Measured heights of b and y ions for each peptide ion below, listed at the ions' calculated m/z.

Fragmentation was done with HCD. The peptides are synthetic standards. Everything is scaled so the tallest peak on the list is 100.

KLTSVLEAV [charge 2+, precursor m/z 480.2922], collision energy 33
118.086 100 y1
189.123 73 y2
242.186 7 b2
318.166 2 y3
321.713 3 b6^2+
343.234 12 b3
386.234 1 b7^2+
430.266 4 b4
529.334 61 b5
642.419 56 b6
771.461 72 b7
842.498 23 b8

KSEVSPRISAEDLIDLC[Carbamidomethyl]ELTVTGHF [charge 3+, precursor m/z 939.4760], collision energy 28
216.134 5 b2
303.145 41 y2
345.177 5 b3
360.167 24 y3
444.245 5 b4
461.214 49 y4
531.277 5 b5
532.247 7 y9^2+
560.283 22 y5
588.790 5 y10^2+
592.817 7 b11^2+
650.331 76 b12^2+
661.330 39 y6
706.873 76 b13^2+
763.415 46 b14^2+
774.414 29 y7
820.928 100 b15^2+
877.470 37 b16^2+
903.457 32 y8
957.485 15 b17^2+
1022.007 17 b18^2+
1063.488 41 y9
1078.549 12 b19^2+
1129.073 7 b20^2+
1143.575 7 y20^2+
1176.572 20 y10
1178.607 7 b21^2+
1184.627 2 b11
1187.091 10 y21^2+
1236.626 5 y22^2+
1257.641 15 b23^2+
1291.599 32 y11
1299.654 7 b12
1301.147 7 y23^2+
1344.663 17 y24^2+
1404.683 5 y12
1412.738 7 b13

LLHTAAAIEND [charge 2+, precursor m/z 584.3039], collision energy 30
134.045 6 y1
248.088 49 y2
339.700 4 b7^2+
364.234 9 b3
377.130 9 y3
396.242 4 b8^2+
460.764 3 b9^2+
465.282 8 b4
536.319 9 b5
607.356 23 b6
678.393 100 b7
791.477 43 b8
920.520 20 b9

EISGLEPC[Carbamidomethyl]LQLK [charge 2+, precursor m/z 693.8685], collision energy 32
147.113 7 y1
243.134 24 b2
260.197 7 y2
330.166 2 b3
379.715 7 y6^2+
387.187 19 b4
388.255 10 y3
501.340 9 y4
629.314 2 b6
661.370 6 y5
758.423 100 y6
887.466 23 y7
1000.550 5 y8
1057.571 10 y9
1144.603 28 y10

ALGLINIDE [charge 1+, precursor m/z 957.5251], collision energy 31
185.128 11 b2
242.150 70 b3
263.087 8 y2
355.234 100 b4
376.171 8 y3
468.318 17 b5
490.214 10 y4
582.361 31 b6
695.445 14 b7

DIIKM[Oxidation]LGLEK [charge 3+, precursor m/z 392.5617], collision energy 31
147.113 75 y1
229.118 37 b2
276.155 36 y2
342.202 7 b3
417.741 100 y7^2+
446.261 73 y4
470.297 6 b4
474.283 48 y8^2+
559.345 57 y5
617.333 12 b5
706.380 83 y6
834.475 26 y7

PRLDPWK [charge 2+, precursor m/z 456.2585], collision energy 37
147.113 14 y1
241.640 10 b4^2+
254.161 16 b2
290.166 1 b5^2+
333.192 15 y2
367.245 4 b3
430.245 14 y3
482.272 100 b4
579.325 13 b5
765.404 3 b6

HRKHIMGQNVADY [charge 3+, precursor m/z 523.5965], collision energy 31
182.081 68 y1
294.167 6 b2
297.108 46 y2
336.706 2 b5^2+
368.145 3 y3
402.227 3 b6^2+
422.262 3 b3
430.737 2 b7^2+
494.767 19 b8^2+
551.788 100 b9^2+
559.321 4 b4
601.322 54 b10^2+
636.841 53 b11^2+
672.405 5 b5
694.354 64 b12^2+
803.446 5 b6

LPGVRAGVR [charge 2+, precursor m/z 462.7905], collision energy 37
175.119 76 y1
211.144 8 b2
268.166 4 b3
279.677 2 y5^2+
329.211 4 y6^2+
331.209 8 y3
357.722 10 y7^2+
375.735 2 b8^2+
402.246 27 y4
406.248 100 y8^2+
523.335 4 b5
558.347 6 y5
651.394 8 b7
714.437 8 y7
750.462 16 b8
811.490 6 y8